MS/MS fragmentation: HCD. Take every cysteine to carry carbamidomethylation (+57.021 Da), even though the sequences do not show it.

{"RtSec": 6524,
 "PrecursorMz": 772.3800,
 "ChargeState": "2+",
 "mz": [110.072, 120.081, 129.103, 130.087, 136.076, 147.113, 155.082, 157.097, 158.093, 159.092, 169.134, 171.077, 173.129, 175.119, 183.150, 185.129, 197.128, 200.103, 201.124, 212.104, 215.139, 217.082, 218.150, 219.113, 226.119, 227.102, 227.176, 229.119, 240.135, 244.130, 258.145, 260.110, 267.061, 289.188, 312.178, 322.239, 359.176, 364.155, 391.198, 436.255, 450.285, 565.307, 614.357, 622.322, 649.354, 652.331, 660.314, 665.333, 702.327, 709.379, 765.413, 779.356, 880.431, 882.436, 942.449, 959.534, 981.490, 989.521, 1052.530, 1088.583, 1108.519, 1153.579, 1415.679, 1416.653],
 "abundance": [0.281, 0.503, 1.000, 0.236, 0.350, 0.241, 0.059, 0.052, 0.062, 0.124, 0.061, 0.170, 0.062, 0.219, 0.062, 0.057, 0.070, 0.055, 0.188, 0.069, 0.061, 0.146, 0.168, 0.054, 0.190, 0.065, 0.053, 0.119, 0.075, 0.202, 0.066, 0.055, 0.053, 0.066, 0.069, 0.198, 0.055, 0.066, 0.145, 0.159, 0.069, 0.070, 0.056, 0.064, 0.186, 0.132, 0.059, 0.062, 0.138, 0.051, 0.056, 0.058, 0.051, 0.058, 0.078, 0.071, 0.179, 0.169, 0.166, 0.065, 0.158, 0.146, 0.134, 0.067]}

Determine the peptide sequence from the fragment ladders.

The precursor ion at m/z 772.3800 carries charge 2+, so its neutral mass is 1542.745 Da.

From a start of water plus a proton (19.018), the y ions read from the C-terminal end:
y1 147.113: +128.095 = K
y2 218.150: +71.037 = A
y3 289.188: +71.038 = A
y4 436.255: +147.067 = F
y6 652.331: +216.076 = a gap, perhaps D + T, or E + S
y7 765.413: +113.082 = L/I
y8 880.431: +115.018 = D
y9 981.490: +101.059 = T
y10 1052.530: +71.040 = A
y11 1153.579: +101.049 = T
y13 1415.679: +262.100 = a gap, perhaps D + F, or M + M
Delta mass, final y ion to intact peptide (MH+): 128.07 = K

With a proton (1.007) as the starting point, the b ladder from the N-terminus reads:
b2 244.130: +243.123 = a gap, perhaps D + K, or R + S
b3 391.198: +147.068 = F
b(n) 779.356: +388.158 = a gap that this step does not resolve
b(n) 1108.519: +329.163 = a gap that this step does not resolve

Given the precursor mass, the b ion at 244.130 and the y ion at 1415.679 break bonds that are 115.05 apart: D

Result: KDFTATDL(216.076 Da)FAAK, incomplete where a mass is shown. L stands for leucine or isoleucine, which have the same mass.

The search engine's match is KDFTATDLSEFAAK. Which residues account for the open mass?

SE weighs 216.075, for the gap of 216.076.
Total: 1542.757 Da calculated, 1542.745 Da from the precursor.

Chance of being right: 0.90
Peak assignments: Imm-F (120.081), y1-H2O (129.103), y1-NH3 (130.087), y1 (147.113), y2-NH3 (201.124), y2 (218.150), b2-H2O (226.119), b2-NH3 (227.102), b2 (244.130), y3 (289.188), b3 (391.198), y4 (436.255), y6 (652.331), y7 (765.413), b7 (779.356), y8 (880.431), y9 (981.490), y10 (1052.530), b10 (1108.519), y11 (1153.579), y13 (1415.679)